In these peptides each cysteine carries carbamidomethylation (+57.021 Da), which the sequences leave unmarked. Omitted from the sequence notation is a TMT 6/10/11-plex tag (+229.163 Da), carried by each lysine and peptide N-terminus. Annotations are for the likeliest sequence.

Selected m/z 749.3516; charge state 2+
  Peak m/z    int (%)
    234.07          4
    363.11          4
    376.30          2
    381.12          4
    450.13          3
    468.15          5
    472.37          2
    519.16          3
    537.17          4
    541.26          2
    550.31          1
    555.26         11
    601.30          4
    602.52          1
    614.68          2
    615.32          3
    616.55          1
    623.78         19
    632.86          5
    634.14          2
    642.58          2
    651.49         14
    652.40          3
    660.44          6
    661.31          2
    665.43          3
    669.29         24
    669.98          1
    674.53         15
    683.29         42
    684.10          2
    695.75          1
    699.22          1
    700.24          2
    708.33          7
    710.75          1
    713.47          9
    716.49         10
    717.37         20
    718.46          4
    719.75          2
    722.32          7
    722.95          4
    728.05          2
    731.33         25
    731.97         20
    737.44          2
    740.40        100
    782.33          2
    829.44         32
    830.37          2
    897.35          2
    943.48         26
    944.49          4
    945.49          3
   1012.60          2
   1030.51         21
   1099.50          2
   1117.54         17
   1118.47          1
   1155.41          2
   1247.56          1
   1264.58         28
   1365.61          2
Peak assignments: y2 +TN at 234.07, y3 +M[Oxidation] at 381.12, y4 +S at 468.15, y5 +S at 555.26, y6 +N at 669.29, y7 +I at 782.33, y8 +D at 897.35, b3 +LEE at 601.30, b4 +D at 716.49, b5 +I at 829.44, b6 +N at 943.48, b7 +S at 1030.51, b8 +S at 1117.54, b9 +M[Oxidation] at 1264.58, b10 +T at 1365.61, y3-H2O at 363.11, y4-H2O at 450.13, y5-H2O at 537.17, b8-H2O at 1099.50, b9-NH3 at 1247.56, parent-H2O 2+ at 740.40, b5 13C at 830.37, b6 13C at 944.49, b8 13C at 1118.47
Likeliest peptide: LEEDINSSM[Oxidation]TN
Confidence: very high, 99%
Chemical formula: C57[13C]4H101N14[15N]O26S; Mass error: +1.3 ppm; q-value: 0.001; Peptide ends: one end was not made by the enzyme; Residues the ladder does not order: L1-E3

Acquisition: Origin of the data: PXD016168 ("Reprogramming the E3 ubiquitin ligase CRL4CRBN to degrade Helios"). The specimen is from Homo sapiens. The sample: run type: fraction series; strain: Jurkat; material: cells; health: T-cell acute lymphoblastic leukemia cell line; time: 4 hours; tmt channels: vehicle (DMSO) x3, ALV1 1 µM, ALV2 1 µM; fraction: 2. Digest: trypsin. These are CID spectra acquired on Orbitrap Fusion Lumos. Expect fragment mass errors of up to 0.5 m/z.